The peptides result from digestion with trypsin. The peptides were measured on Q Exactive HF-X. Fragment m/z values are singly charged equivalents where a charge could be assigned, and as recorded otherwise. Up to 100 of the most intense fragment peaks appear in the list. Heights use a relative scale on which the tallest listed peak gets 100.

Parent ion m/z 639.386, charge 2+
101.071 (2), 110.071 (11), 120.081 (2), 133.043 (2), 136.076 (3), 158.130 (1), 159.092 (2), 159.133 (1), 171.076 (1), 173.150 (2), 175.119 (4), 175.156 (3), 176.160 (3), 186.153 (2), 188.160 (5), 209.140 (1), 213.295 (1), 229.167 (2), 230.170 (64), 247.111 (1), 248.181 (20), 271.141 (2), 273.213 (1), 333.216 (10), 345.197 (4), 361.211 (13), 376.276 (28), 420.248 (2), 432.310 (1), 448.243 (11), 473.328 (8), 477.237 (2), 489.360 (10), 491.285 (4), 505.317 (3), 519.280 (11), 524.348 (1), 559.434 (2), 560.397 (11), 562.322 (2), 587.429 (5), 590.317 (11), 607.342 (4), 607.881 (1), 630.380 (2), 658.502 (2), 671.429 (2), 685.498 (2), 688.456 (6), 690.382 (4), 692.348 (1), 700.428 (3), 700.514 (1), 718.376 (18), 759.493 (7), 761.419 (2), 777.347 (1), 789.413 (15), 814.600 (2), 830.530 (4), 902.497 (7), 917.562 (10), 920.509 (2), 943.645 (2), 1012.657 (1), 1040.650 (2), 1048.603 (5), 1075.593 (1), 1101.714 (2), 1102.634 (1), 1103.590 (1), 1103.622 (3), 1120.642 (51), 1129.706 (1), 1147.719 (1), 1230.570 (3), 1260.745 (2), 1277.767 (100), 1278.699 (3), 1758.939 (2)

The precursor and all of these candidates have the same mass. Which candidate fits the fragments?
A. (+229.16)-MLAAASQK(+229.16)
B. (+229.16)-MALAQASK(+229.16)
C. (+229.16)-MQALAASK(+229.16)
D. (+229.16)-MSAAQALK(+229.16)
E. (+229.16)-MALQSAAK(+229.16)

D, peptide (+229.16)-MSAAQALK(+229.16).

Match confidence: 0.99
Assignments: Q immonium at 101.071 | tag ion at 230.170 | int AAQ at 271.141 | a1 at 333.216 | b1 at 361.211 | y1 at 376.276 | a2 at 420.248 | b2 at 448.243 | y2 at 489.360 | a3 at 491.285 | b3 at 519.280 | y3 at 560.397 | a4 at 562.322 | b4 at 590.317 | precursor-H2O^2 at 630.380 | y4-NH3 at 671.429 | y4 at 688.456 | a5 at 690.382 | b5 at 718.376 | y5 at 759.493 | a6 at 761.419 | b6 at 789.413 | y6 at 830.530 | b7 at 902.497 | y7 at 917.562 | precursor at 1277.767